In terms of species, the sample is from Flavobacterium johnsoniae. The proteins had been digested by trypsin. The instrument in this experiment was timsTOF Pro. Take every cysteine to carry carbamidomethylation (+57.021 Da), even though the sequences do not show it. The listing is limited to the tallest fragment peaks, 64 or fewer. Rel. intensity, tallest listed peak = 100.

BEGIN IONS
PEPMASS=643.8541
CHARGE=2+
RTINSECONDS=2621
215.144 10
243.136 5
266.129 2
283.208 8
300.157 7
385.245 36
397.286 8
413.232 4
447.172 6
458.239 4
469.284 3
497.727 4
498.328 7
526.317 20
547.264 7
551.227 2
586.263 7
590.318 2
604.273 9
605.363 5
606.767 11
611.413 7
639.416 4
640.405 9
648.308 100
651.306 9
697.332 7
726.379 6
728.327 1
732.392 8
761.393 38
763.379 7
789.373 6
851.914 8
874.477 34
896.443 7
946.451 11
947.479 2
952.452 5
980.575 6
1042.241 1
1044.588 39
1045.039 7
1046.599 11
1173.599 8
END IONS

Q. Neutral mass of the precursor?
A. 1285.694 Da, from (m/z − 1.00728) × 2.

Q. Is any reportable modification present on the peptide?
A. Yes, record deamidation on N10.

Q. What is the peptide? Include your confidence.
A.
1. IEGILIPTMN(deam)GK (confidence 0.85)

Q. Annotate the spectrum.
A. 648.308: y6; 761.393: y7; 874.477: y8; 1044.588: y10; 243.136: b2; 300.157: b3; 526.317: b5; 639.416: b6; 215.144: a2; 611.413: a6; 397.286: internal GILI

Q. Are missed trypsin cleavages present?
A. Missed sites: 0.

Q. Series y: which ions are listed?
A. y6, y7, y8 and y10.

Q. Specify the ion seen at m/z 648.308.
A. The annotation at m/z 648.308 is y6, which stands for the last 6 residues (PTMNGK), charge 1+.